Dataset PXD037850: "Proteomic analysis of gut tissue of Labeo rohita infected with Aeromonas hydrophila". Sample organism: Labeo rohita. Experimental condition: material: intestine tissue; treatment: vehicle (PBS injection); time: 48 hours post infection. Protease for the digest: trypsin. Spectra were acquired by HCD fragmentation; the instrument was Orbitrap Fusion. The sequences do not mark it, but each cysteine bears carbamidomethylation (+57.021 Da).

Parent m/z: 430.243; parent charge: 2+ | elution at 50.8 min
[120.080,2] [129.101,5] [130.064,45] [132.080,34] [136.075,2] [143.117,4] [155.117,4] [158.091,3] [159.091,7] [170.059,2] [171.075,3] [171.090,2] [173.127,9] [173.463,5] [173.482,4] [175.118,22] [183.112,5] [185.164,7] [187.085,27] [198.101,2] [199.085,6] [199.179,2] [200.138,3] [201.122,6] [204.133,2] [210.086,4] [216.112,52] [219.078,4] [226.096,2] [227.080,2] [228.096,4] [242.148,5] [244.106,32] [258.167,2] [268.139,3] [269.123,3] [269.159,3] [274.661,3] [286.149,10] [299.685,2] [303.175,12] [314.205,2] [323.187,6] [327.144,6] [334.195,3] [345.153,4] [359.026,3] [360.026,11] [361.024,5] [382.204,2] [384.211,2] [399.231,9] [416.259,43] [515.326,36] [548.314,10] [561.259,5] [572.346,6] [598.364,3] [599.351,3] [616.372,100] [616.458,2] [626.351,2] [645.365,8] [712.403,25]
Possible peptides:
1. GWTVLQR, 90%
2. GWTVIQR, 5%
Modified residues: none
Theoretical neutral mass: 858.4712 Da
Backbone bonds with an ion: 5 of 6
Order not fixed by the main ion series: G1-W2
Peak assignments (top candidate): 175.118: y1 +R, 303.175: y2 +Q, 416.259: y3 +L, 515.326: y4 +V, 258.167: y4++, 616.372: y5 +T, 244.106: b2 +GW, 345.153: b3 +T, 158.091: y1-NH3, 286.149: y2-NH3, 399.231: y3-NH3, 598.364: y5-H2O, 599.351: y5-NH3, 299.685: y5-H2O++, 226.096: b2-H2O, 327.144: b3-H2O, 216.112: a2, 173.127: TV-CO internal, 183.112: TV-H2O internal, 201.122: TV internal, 242.148: LQ internal, 314.205: TVL internal, 159.091: immonium W